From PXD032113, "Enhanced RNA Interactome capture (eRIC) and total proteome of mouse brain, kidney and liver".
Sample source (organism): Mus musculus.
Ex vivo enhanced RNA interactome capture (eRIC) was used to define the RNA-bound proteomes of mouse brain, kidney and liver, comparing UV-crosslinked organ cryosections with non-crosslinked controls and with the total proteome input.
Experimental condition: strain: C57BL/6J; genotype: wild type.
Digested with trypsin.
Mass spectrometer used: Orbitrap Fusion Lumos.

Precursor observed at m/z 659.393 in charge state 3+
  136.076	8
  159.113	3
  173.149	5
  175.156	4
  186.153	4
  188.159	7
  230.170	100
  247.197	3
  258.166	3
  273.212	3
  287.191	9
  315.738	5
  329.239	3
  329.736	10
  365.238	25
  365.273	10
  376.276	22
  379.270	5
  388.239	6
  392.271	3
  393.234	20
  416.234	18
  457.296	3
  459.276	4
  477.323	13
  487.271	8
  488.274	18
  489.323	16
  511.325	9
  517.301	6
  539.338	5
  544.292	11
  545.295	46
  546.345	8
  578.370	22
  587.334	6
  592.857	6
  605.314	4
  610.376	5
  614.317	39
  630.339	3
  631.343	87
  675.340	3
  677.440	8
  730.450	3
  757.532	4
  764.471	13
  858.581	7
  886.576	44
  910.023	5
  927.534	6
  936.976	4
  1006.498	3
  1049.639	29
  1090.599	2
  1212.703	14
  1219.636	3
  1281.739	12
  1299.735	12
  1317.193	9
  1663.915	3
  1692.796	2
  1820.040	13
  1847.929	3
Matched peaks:
136.076  imm(Y)
230.170  tag ion
329.736  b2++
376.276  y1
379.270  b3++
477.323  y2
578.370  y3
677.440  y4
757.532  b3
764.471  y5
858.581  a4
886.576  b4
927.534  y6
1049.639  b5
1090.599  y7
1212.703  b6
1219.636  y8
1299.735  b7
Call: (+229.16)-K(+229.16)AVEYYSVTTK(+229.16)
Estimated probability: 99%
Modified residues: a TMT 6/10/11-plex tag on the N-terminus, a TMT 6/10/11-plex tag on K1 and a TMT 6/10/11-plex tag on K11; Formula: C83[13C]12H153N16[15N]3O25; Species: Mus musculus; Observed mass: 1975.157 Da; Residues the ladder does not order: K1-A2